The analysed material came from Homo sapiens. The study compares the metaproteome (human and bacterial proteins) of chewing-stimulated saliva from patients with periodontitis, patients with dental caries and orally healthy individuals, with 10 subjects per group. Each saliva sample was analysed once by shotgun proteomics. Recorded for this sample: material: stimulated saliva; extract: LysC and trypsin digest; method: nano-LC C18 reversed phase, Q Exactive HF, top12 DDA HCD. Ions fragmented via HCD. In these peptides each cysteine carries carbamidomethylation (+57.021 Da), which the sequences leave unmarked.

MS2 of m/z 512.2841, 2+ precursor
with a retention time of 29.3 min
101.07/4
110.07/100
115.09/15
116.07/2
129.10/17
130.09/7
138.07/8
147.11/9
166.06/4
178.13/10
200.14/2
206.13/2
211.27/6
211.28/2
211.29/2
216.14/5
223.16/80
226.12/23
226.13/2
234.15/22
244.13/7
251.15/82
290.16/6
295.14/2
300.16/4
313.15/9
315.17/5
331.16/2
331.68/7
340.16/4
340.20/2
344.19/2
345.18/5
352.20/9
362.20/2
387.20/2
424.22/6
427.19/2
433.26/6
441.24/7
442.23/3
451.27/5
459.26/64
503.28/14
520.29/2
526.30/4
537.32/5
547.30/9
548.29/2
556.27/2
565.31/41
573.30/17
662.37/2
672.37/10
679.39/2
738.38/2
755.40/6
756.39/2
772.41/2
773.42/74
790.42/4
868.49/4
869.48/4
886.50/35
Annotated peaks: 101.07 -> immonium Q, 110.07 -> immonium H, 129.10 -> y_1-H2O, 130.09 -> y_1-NH3, 147.11 -> y_1, 216.14 -> y_2-H2O, 223.16 -> a_2, 226.12 -> int. PQ, 234.15 -> y_2, 251.15 -> b_2, 295.14 -> int. PQS-H2O, 313.15 -> int. PQS, 315.17 -> int. TVN, 331.68 -> b_6²⁺, 340.16 -> int. NPQ, 344.19 -> y_3-H2O, 345.18 -> y_3-NH3, 352.20 -> b_3, 362.20 -> y_3, 387.20 -> b_7-NH3²⁺, 427.19 -> int. NPQS, 433.26 -> b_4-H2O, 441.24 -> y_4-H2O, 442.23 -> y_4-NH3, 451.27 -> b_4, 459.26 -> y_4, 503.28 -> prec-H2O²⁺, 537.32 -> a_5, 547.30 -> b_5-H2O, 548.29 -> b_5-NH3, 556.27 -> y_5-NH3, 565.31 -> b_5, 573.30 -> y_5, 662.37 -> b_6, 672.37 -> y_6, 755.40 -> y_7-H2O, 756.39 -> y_7-NH3, 772.41 -> b_7-H2O, 773.42 -> y_7, 790.42 -> b_7, 868.49 -> y_8-H2O, 869.48 -> y_8-NH3, 886.50 -> y_8
Best hit: HLTVNPQSK (99%)
Mods: none; Molecular formula: C44H74N14O14; Calculated monoisotopic mass: 1022.5509 Da; Precursor error: +2.7 ppm; Matched intensity: 89%; Cleavages seen: 8 of 8; Measured neutral mass: 1022.554 Da; Residues the ladder does not order: none